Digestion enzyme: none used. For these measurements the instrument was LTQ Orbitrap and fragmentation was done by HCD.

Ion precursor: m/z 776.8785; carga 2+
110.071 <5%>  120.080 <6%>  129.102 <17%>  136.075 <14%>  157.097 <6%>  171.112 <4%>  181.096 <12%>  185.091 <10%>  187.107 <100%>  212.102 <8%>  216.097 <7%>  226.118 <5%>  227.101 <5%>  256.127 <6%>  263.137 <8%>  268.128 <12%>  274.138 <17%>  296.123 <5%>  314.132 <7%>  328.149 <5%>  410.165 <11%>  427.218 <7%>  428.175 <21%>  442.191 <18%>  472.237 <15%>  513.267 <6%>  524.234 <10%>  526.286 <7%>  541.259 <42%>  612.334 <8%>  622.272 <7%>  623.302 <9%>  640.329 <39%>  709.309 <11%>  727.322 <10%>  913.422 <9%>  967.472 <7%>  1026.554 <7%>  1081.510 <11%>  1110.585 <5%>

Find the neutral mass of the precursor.
It comes to 1551.742 Da, via (m/z − 1.00728) × 2.

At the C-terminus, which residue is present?
A, alanine.

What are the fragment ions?
y2 +PA: 187.107
y3 +S: 274.138
y5 +PT: 472.237
y9: 913.422
b2 +NP: 212.102
b4 +SE: 428.175
b5 +I: 541.259
b6 +V: 640.329
b9 +PET: 967.472
b10 +N: 1081.510
y3-H2O: 256.127
b4-H2O: 410.165
b5-NH3: 524.234
b6-NH3: 623.302
a5: 513.267
a6: 612.334
internal PS-CO: 157.097
internal PS: 185.091
internal TN: 216.097
internal PE: 227.101
internal PSE-H2O: 296.123
internal PSE: 314.132
internal PET: 328.149
internal PSEI: 427.218
internal PETN: 442.191
internal PSEIV: 526.286

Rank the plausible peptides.
1. NPSEIVPETNPTSPA (99%)

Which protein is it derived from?
Low-density lipoprotein receptor-related protein 2 (LRP2, P98164), residues 4557 to 4571.

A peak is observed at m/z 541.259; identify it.
Ion b5 is the peak at m/z 541.259: the first 5 residues (NPSEI), charge 1+.

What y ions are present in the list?
y2, y3, y5 and y9.